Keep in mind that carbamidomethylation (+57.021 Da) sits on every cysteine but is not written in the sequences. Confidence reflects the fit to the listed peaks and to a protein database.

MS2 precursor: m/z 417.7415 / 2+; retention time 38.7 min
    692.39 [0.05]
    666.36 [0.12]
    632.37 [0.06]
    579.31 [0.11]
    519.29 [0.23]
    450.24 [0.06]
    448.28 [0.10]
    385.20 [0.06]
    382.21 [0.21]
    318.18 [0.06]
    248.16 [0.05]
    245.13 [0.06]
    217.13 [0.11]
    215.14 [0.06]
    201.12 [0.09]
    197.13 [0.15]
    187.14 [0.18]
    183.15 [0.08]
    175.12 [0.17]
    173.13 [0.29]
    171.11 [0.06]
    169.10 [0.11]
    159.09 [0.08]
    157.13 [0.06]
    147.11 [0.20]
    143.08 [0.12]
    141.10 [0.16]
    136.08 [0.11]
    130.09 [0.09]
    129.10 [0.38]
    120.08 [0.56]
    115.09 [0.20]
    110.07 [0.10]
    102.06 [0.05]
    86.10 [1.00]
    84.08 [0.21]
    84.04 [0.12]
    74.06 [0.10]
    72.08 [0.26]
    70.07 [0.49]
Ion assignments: y1 147.11, y4 448.28, y5 579.31, y6 692.39, b2 143.08, y1-H2O 129.10, y1-NH3 130.09, a2 115.09, T immonium 74.06, K-NH3 immonium 84.08, L/I immonium 86.10
Sequence: AALMTSLK
Certainty: 99%
Also possible: none
Elemental formula: C36H67N9O11S
Mass error: +0.4 ppm
Intensity explained: 38%
Backbone bonds with an ion: 4 of 7
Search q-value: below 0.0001
Precursor neutral mass: 833.468 Da
Order not fixed by the main ion series: T5-L7

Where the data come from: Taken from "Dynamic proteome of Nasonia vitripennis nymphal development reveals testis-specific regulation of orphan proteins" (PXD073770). Organism: Nasonia vitripennis. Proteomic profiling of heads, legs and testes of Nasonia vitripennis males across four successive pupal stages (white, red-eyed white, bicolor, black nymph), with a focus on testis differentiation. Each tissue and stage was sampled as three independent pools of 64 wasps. The peptides come from proteins digested with trypsin. Spectrometer: Q Exactive HF.